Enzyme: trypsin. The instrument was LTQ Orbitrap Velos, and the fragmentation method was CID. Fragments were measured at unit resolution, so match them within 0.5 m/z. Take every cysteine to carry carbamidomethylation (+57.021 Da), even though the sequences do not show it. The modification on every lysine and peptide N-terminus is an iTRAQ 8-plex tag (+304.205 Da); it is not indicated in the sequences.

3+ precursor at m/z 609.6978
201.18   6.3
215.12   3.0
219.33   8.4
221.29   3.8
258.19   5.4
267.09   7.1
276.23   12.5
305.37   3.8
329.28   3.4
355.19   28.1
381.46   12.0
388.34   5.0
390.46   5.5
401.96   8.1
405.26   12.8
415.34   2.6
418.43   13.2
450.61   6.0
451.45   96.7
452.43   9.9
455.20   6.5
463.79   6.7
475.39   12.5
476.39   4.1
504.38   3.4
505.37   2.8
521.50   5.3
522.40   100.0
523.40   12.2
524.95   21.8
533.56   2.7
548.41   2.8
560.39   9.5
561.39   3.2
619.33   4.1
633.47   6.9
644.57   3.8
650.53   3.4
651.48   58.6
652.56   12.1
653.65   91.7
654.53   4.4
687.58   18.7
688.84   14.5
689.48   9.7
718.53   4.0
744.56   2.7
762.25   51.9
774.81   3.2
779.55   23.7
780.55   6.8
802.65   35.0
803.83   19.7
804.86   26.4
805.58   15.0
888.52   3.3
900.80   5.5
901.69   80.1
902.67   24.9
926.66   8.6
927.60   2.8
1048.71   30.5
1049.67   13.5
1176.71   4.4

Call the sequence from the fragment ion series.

The precursor's neutral mass is 1826.072 Da, given m/z 609.6978 and charge 3+.

y series | from C-terminus | start H2O + H+ (19.018):
y1 451.45: +432.43 = K(+304.21)
y2 522.40: +70.95 = A
y3 651.48: +129.08 = E
y4 779.55: +128.07 = Q
y5 926.66: +147.11 = F
From the final y ion to the whole peptide (MH+): 900.42 = an unread stretch

The b series is read from the N-terminus and starts from a proton (1.007):
b1 418.43: +417.42 = L/I with the terminal +304.21
b2 475.39: +56.96 = G
b4 687.58: +212.19 = tentatively D + P, or L/I + V, order unknown
b5 802.65: +115.07 = D
b6 901.69: +99.04 = V
b7 1048.71: +147.02 = F
b8 1176.71: +128.00 = Q
Remaining mass between the last b ion and MH+ - H2O: 632.36 = an unread stretch

Partial sequence: LG[212.19]DVFQEAK. Each L may be isoleucine.

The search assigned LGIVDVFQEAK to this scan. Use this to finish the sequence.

Gap 212.19 -> IV (212.152)
Calculated mass 1826.076 Da; observed 1826.072 Da.

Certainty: secure, 99%
Peak assignments: b5^2 = 401.96; b1 = 418.43; y1 = 451.45; y1 iso1 = 452.43; y5^2 = 463.79; b2 = 475.39; b2 iso1 = 476.39; y2 = 522.40; y2 iso1 = 523.40; b7^2 = 524.95; y3-H2O = 633.47; b9-H2O^2 = 644.57; y3 = 651.48; y3 iso1 = 652.56; b9^2 = 653.65; b4 = 687.58; b10^2 = 688.84; y4 = 779.55; y4 iso1 = 780.55; b5 = 802.65; b5 iso1 = 803.83; b6 = 901.69; b6 iso1 = 902.67; y5 = 926.66; y5 iso1 = 927.60; b7 = 1048.71; b7 iso1 = 1049.67; b8 = 1176.71